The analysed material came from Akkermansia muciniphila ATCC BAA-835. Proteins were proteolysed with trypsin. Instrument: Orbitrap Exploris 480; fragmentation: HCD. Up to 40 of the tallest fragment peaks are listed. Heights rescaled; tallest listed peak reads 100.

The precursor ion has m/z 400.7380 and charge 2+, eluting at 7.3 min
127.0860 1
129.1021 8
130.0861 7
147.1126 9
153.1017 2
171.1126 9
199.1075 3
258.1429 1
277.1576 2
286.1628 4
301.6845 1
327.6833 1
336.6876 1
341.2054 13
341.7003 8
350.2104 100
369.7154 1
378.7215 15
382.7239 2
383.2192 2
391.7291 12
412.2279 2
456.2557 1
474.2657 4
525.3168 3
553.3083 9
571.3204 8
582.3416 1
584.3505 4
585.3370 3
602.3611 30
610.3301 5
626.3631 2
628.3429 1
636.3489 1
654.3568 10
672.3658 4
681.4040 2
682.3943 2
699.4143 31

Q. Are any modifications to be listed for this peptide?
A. Nope.

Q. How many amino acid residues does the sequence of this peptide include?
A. Its length is 7 residues.

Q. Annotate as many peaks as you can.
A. y1 at 147.1126, y5 at 602.3611, y5 2+ at 301.6845, y6 at 699.4143, y6 2+ at 350.2104, b2 at 199.1075, b4 at 412.2279, b5 at 525.3168, b6 at 654.3568, b6 2+ at 327.6833, y1-H2O at 129.1021, y1-NH3 at 130.0861, y2-H2O at 258.1429, y5-H2O at 584.3505, y5-NH3 at 585.3370, y6-H2O at 681.4040, y6-NH3 at 682.3943, y6-H2O 2+ at 341.2054, y6-NH3 2+ at 341.7003, b6-H2O at 636.3489, a2 at 171.1126, a6 at 626.3631, precursor-H2O 2+ at 391.7291, internal-GRLE at 456.2557, internal-PGRLE at 553.3083

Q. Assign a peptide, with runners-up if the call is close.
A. TPGRLEK
Posterior probability: 90%

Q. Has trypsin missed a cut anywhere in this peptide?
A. The count is 1, after R4.